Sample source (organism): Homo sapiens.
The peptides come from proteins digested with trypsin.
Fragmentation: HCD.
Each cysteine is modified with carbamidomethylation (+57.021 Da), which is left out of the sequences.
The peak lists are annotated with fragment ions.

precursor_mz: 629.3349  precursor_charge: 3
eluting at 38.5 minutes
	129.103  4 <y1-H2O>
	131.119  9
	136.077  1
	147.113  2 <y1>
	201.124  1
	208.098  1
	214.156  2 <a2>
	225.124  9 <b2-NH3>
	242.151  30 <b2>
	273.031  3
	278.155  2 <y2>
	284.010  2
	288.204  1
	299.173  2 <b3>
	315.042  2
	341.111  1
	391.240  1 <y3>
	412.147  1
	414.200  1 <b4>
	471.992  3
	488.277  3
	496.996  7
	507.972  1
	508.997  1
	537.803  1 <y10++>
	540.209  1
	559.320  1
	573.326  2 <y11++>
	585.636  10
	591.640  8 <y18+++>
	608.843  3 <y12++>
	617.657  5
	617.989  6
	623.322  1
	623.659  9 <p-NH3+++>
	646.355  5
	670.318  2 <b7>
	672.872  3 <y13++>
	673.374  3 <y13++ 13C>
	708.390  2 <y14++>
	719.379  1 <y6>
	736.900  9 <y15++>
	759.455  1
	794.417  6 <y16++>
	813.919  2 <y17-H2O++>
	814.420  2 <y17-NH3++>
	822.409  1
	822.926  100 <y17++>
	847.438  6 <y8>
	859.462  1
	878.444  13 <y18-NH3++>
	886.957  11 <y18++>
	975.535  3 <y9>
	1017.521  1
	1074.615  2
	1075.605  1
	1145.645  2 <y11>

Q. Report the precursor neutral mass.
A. The value is 1884.983 Da, the product of (m/z − 1.00728) and 3.

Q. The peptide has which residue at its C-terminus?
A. That is lysine (K).

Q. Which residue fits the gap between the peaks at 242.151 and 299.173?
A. It works out to 57.022, which fits glycine (G) (residue mass 57.021).

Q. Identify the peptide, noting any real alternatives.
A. {"IQGDGAQAAVKGAQAELMK": "near certain"}